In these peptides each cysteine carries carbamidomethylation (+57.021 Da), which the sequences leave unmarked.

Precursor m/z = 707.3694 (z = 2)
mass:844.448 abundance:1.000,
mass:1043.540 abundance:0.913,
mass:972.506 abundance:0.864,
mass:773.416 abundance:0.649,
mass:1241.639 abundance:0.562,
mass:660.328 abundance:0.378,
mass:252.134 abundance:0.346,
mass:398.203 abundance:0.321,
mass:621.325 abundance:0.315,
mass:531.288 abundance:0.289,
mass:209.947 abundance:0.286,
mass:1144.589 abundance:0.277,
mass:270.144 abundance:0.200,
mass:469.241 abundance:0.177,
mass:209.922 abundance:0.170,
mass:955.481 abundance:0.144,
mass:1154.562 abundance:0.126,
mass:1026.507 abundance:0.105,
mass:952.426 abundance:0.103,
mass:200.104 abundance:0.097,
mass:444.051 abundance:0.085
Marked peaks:
531.288	y4
660.328	y5
773.416	y6
844.448	y7
972.506	y8
1043.540	y9
1144.589	y10
1241.639	y11
621.325	y11++
270.144	b3
955.481	y8-NH3
1026.507	y9-NH3
252.134	b3-H2O
200.104	internal AQ
398.203	internal PTAQ
469.241	internal PTAQA
Proposed peptide: ATPTAQALEEQVR [confident, 99%]
Modified residues: none; Calculated mass: 1412.7260 Da; Share of listed intensity explained: 90%; Measured neutral mass: 1412.724 Da; Residues whose order the peaks leave open: A1-T2, E10-R13

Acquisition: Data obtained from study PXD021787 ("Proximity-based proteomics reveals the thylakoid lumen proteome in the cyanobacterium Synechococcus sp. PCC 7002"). Organisms in this study: Synechococcus sp. and Picosynechococcus sp. PCC 7002. APEX2 proximity labelling was used to map the thylakoid lumen proteome of the cyanobacterium Synechococcus sp. PCC 7002. Biotinylated proteins from cells expressing lumen-targeted PsbU-APEX2 were compared with those from cells expressing cytoplasmic GFP-APEX2 (two independent samples each) by label-free proteomics. Conditions of this sample: strain: PCC 7002; material: cells; medium: A+ medium, 37 °C, continuous light; treatment: biotin-phenol 2.5 mM 30 min then H2O2 10 mM 1 min (APEX2 labelling); extract: streptavidin enrichment of biotinylated proteins, on-bead trypsin digest. Proteins were subjected to digestion with trypsin. Instrument of acquisition: Q Exactive HF-X. Processing: isotope clusters collapsed and converted to charge 1; other peaks left as measured.